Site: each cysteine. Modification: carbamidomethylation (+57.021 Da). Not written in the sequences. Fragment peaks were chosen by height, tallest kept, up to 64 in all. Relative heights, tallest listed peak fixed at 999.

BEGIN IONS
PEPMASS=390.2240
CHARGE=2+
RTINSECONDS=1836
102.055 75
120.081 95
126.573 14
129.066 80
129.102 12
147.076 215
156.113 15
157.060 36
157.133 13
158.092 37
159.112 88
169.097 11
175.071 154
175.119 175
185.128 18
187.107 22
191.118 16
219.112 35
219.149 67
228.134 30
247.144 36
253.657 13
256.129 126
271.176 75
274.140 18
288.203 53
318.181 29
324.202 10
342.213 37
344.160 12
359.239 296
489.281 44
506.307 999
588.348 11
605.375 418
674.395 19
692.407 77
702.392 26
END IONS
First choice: SSVFALR (prob. 99%)
Molecular formula: C35H58N10O10 | Matched intensity: 92% | Source protein: NADH dehydrogenase (ubiquinone) complex I, assembly factor 6 (NDUFAF6, Q330K2) | Position in protein: 85-91 | Taxon: Homo sapiens | Residues whose order the peaks leave open: none
Fragment ions:
m/z 175.119: y1
m/z 288.203: y2
m/z 359.239: y3
m/z 506.307: y4
m/z 253.657: y4^2
m/z 605.375: y5
m/z 692.407: y6
m/z 175.071: b2
m/z 274.140: b3
m/z 158.092: y1-NH3
m/z 271.176: y2-NH3
m/z 342.213: y3-NH3
m/z 489.281: y4-NH3
m/z 588.348: y5-NH3
m/z 674.395: y6-H2O
m/z 157.060: b2-H2O
m/z 256.129: b3-H2O
m/z 147.076: a2
m/z 157.133: int(AL-CO)
m/z 159.112: int(SV-CO)
m/z 169.097: int(SV-H2O)
m/z 185.128: int(AL)
m/z 187.107: int(SV)
m/z 191.118: int(FA-CO)
m/z 219.112: int(FA)
m/z 219.149: int(VF-CO)
m/z 247.144: int(VF)
m/z 318.181: int(VFA)
m/z 120.081: immonium F

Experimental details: The sample was obtained from Homo sapiens. Recorded for this sample: material: right atrium biopsy; clinical group: mitral valve regurgitation; fraction: 9. The enzyme used for digestion was trypsin. Acquired on Q Exactive with HCD.